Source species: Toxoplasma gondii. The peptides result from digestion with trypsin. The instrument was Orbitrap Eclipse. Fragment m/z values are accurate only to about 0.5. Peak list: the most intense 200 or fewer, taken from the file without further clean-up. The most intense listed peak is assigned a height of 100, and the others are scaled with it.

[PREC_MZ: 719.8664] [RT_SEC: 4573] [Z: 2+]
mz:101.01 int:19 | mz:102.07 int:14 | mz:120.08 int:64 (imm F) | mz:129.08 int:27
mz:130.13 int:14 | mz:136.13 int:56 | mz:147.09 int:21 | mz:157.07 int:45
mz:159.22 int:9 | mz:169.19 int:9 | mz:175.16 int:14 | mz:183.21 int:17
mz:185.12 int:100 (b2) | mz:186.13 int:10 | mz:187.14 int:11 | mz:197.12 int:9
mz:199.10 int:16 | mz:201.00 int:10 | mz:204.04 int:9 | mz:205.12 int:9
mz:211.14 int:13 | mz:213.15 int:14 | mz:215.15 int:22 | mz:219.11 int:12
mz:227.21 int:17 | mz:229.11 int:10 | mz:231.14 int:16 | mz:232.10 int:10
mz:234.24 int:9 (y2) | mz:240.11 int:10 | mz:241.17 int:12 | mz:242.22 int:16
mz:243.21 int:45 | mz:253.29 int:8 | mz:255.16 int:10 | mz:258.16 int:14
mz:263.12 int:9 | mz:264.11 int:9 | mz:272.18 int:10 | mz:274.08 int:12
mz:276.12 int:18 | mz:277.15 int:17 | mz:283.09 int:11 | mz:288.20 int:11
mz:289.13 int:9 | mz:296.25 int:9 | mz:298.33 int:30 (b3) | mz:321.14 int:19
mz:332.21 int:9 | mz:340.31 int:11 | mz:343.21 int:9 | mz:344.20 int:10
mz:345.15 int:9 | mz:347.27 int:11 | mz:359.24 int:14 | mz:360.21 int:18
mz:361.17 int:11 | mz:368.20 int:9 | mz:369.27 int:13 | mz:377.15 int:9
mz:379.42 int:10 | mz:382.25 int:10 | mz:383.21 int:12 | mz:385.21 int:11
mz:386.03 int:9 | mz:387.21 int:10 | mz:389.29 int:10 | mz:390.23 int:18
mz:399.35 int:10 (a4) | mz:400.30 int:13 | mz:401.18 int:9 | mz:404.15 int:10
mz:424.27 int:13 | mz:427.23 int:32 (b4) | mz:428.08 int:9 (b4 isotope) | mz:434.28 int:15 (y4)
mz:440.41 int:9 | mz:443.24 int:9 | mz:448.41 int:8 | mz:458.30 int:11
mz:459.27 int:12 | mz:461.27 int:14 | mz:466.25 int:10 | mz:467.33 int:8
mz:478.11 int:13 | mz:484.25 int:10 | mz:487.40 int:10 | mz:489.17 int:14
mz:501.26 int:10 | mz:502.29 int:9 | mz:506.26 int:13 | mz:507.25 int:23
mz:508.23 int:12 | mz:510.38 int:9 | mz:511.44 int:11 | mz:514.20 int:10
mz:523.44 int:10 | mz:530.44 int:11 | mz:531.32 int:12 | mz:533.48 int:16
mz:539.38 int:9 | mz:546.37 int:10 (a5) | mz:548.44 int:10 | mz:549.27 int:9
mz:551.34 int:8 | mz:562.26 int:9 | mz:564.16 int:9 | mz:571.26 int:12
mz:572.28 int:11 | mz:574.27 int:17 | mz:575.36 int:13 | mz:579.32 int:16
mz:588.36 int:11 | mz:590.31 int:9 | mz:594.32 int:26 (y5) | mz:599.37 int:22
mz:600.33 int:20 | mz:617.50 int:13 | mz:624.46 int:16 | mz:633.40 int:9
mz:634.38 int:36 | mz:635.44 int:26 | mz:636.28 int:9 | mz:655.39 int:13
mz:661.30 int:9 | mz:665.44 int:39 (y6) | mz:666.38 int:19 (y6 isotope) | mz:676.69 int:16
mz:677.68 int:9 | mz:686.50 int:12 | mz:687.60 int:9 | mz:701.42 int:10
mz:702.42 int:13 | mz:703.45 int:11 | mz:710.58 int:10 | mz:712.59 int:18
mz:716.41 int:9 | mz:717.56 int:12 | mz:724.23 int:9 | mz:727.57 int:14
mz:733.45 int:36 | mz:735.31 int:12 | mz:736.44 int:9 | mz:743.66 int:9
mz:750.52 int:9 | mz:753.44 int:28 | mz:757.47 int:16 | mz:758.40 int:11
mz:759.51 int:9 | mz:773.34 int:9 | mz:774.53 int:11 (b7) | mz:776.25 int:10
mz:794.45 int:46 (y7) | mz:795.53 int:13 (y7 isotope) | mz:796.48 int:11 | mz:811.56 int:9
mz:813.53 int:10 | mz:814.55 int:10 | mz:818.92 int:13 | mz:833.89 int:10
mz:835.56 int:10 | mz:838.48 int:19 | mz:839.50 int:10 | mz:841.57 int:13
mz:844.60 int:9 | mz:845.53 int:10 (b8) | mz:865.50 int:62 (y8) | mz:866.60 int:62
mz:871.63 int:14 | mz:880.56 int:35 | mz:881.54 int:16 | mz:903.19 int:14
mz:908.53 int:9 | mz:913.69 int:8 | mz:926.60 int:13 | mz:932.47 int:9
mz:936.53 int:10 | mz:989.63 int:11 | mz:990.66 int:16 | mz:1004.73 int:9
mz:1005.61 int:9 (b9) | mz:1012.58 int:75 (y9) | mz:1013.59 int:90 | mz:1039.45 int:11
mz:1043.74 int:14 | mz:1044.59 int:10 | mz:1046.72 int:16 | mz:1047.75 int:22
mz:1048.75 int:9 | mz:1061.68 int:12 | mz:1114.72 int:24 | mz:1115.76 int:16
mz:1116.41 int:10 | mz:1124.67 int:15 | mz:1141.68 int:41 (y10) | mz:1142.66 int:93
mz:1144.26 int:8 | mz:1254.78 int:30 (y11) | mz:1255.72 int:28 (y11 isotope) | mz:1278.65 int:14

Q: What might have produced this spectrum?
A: ALLEFAEAC(+57.02)ISSK [99%]

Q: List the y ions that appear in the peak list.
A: y2, y4, y5, y6, y7, y8, y9, y10 and y11.

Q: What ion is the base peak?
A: The peak at m/z 185.12 is b2: the first 2 residues (AL), charge 1+.

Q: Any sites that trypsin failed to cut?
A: No missed cleavages.